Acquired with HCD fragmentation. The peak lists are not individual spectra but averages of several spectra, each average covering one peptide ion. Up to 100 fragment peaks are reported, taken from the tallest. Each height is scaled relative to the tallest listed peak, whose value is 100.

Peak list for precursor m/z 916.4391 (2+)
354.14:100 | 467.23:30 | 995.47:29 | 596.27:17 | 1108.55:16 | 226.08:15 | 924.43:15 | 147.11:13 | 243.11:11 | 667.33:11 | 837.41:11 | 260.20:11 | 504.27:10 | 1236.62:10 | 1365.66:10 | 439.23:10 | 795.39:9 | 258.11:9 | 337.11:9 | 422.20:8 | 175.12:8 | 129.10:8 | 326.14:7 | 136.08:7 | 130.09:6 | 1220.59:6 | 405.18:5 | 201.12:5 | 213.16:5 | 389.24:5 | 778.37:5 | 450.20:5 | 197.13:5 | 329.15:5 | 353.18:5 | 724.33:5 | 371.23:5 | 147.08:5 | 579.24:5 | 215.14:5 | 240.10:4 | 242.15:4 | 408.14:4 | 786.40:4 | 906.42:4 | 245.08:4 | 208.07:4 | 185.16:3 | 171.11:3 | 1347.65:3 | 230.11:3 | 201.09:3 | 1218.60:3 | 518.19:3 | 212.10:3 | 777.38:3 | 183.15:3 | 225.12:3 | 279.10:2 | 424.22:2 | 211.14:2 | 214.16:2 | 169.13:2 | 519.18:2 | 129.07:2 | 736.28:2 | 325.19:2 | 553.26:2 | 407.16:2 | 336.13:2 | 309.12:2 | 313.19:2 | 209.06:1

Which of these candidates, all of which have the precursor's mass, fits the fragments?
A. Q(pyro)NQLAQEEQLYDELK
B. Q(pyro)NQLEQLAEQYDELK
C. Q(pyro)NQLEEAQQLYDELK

Select B (Q(pyro)NQLEQLAEQYDELK). b and y ion matches: 11 for A, 17 for B and 12 for C.

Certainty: 99%
Peaks accounted for: y1-H2O (129.10), y1-NH3 (130.09), Y immonium (136.08), y1 (147.11), int. AE (201.09), b2-H2O (208.07), b2-NH3 (209.06), int. QL-CO (214.16), b2 (226.08), int. EQ-CO (230.11), int. EQ-H2O (240.10), int. QL (242.15), int. NQ (243.11), int. DE (245.08), int. EQ (258.11), y2 (260.20), int. YD (279.10), int. QLA (313.19), a3 (326.14), int. AEQ (329.15), b3-H2O (336.13), b3-NH3 (337.11), b3 (354.14), y3-H2O (371.23), y3 (389.24), int. QYD (407.16), int. YDE (408.14), a4 (439.23), b4-NH3 (450.20), b4 (467.23), y4 (504.27), b5-NH3 (579.24), b5 (596.27), y5 (667.33), b6 (724.33), y6-H2O (777.38), y6-NH3 (778.37), y6 (795.39), b7 (837.41), y7-H2O (906.42), y7 (924.43), y8 (995.47), y9 (1108.55), y10-H2O (1218.60), y10 (1236.62), y11-H2O (1347.65), y11 (1365.66)